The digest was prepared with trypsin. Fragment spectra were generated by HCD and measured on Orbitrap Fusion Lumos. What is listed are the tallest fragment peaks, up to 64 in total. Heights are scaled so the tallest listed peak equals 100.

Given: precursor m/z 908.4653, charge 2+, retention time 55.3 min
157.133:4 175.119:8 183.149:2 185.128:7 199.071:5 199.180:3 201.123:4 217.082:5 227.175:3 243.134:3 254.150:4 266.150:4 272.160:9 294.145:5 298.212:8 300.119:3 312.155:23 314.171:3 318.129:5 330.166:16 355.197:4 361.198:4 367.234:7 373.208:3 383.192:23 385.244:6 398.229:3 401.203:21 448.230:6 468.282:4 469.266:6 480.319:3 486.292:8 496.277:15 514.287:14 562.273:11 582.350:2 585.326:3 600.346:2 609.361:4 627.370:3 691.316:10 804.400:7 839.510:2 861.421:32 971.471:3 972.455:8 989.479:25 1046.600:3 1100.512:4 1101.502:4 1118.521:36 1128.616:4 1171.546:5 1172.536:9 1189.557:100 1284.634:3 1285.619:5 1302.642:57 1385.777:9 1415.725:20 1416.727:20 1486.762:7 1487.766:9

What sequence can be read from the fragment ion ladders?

Neutral precursor mass: 1814.916 Da, from m/z 908.4653 at charge 2+.

The y series is read from the C-terminus and starts from water plus a proton (19.018):
y1 175.119: +156.101 = R
y2 361.198: +186.079 = W
y3 448.230: +87.032 = S
y4 562.273: +114.043 = N
y5 691.316: +129.043 = E
y6 804.400: +113.084 = L/I
y7 861.421: +57.021 = G
y8 989.479: +128.058 = Q
y9 1118.521: +129.042 = E
y10 1189.557: +71.036 = A
y11 1302.642: +113.085 = L/I
y12 1415.725: +113.083 = L/I
y13 1486.762: +71.037 = A
Difference between MH+ and the last y ion: 329.16 = residues not identified by this step

b-ion series, N-terminus onward, starting at 1.007 (a proton):
b2 217.082: +216.075 = a gap that may be D + T, or E + S (this step gives no order)
b3 330.166: +113.084 = L/I
b4 401.203: +71.037 = A
b5 514.287: +113.084 = L/I
b6 627.370: +113.083 = L/I

Sequence with mass gaps: <216.075>LALLAEQGLENSWR. Mass does not tell L from I, so L stands for either.

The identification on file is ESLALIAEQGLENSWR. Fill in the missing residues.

216.075 = ES (calculated 216.075)
The whole peptide comes to 1814.916 Da, against 1814.916 measured.

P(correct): 0.99
Annotated peaks:
int LA-CO: 157.133
y1: 175.119
int LA: 185.128
b2-H2O: 199.071
int LI-CO: 199.180
int SL: 201.123
b2: 217.082
int LI: 227.175
int LE: 243.134
int SLA-H2O: 254.150
int SLA: 272.160
int LAL: 298.212
b3-H2O: 312.155
int IAE: 314.171
b3: 330.166
y2: 361.198
a4: 373.208
b4-H2O: 383.192
int SLAL: 385.244
b4: 401.203
y3: 448.230
a5: 486.292
b5-H2O: 496.277
b5: 514.287
y4: 562.273
b6-H2O: 609.361
b6: 627.370
y5: 691.316
y6: 804.400
y7: 861.421
y8-H2O: 971.471
y8-NH3: 972.455
y8: 989.479
y9-H2O: 1100.512
y9-NH3: 1101.502
y9: 1118.521
y10-H2O: 1171.546
y10-NH3: 1172.536
y10: 1189.557
y11-H2O: 1284.634
y11-NH3: 1285.619
y11: 1302.642
y12: 1415.725
y12 isotope: 1416.727
y13: 1486.762
y13 isotope: 1487.766